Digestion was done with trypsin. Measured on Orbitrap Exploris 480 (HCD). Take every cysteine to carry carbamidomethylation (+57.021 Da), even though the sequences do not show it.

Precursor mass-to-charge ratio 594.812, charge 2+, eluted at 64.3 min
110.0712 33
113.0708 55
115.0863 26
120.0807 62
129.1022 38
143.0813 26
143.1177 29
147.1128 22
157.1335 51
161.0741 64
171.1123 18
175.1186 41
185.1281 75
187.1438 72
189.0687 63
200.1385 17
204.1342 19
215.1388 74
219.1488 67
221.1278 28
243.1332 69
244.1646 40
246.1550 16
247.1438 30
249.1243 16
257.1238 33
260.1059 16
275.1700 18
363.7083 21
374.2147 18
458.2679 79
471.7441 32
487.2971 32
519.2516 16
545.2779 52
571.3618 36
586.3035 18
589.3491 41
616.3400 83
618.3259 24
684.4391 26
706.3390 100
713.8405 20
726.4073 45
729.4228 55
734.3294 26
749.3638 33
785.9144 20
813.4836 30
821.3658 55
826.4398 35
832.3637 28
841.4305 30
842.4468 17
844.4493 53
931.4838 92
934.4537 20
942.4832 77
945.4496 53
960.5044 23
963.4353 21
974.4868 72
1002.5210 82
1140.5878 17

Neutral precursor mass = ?
Applying (m/z − 1.00728) × 2 yields 1187.609 Da.

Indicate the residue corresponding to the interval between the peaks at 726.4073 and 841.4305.
A residue mass of 115.0269, that of aspartate (D), matches the observed gap of 115.0232.

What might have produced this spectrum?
{"VFTDHMVLAR": 0.99}

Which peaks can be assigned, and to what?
[(110.0712, "immonium H"), (120.0807, "immonium F"), (175.1186, "y1"), (219.1488, "a2"), (246.1550, "y2"), (247.1438, "b2"), (363.7083, "y6 2+"), (471.7441, "y8 2+"), (545.2779, "y9 2+"), (586.3035, "prec-NH3 2+"), (589.3491, "y5"), (726.4073, "y6"), (841.4305, "y7"), (942.4832, "y8")]
Further peaks fit a co-eluting peptide: GMASDIEIQAR (2+, m/z 595.79): b2 189.0687, b3 260.1059, y3 374.2147, y4 487.2971, y5 616.3400, y6 729.4228, y7 844.4493, y8 931.4838, y9 1002.5210